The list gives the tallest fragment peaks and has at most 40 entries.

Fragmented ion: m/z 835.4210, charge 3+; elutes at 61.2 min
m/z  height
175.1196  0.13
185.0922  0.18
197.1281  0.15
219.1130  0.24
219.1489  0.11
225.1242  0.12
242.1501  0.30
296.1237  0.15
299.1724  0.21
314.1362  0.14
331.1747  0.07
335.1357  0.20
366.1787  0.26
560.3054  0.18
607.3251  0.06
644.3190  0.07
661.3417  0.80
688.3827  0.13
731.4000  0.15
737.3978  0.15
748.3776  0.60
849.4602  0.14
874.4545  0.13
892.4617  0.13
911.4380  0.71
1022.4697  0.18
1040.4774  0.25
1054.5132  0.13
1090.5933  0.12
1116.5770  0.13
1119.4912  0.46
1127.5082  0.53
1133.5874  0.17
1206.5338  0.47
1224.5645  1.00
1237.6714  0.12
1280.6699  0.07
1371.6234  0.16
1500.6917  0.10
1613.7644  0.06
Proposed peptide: IQGVGQHK(carb)IEFPSEYSPNRFQ (fairly confident, 90%)
Elemental formula: C112H166N32O34; Theoretical neutral mass: 2503.2244 Da; Share of listed intensity explained: 72%; Species: Dreissena polymorpha; Measured neutral mass: 2503.241 Da; Order taken from the database: I1-Q2, V4-K8, P17-Q21
Identified fragments:
- 661.3417: y5
- 331.1747: y5^2
- 748.3776: y6
- 911.4380: y7
- 1040.4774: y8
- 1127.5082: y9
- 1224.5645: y10
- 1371.6234: y11
- 1500.6917: y12
- 1613.7644: y13
- 242.1501: b2
- 299.1724: b3
- 1133.5874: b10
- 1280.6699: b11
- 644.3190: y5-NH3
- 366.1787: y6-NH3^2
- 1022.4697: y8-H2O
- 1206.5338: y10-H2O
- 225.1242: b2-NH3
- 874.4545: b8-NH3
- 1116.5770: b10-NH3
- 185.0922: PS internal
- 296.1237: PSE-H2O internal
- 314.1362: PSE internal

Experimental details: This one is from Dreissena polymorpha. The peptides result from digestion with trypsin. The mass spectrometer used for acquisition was Q Exactive.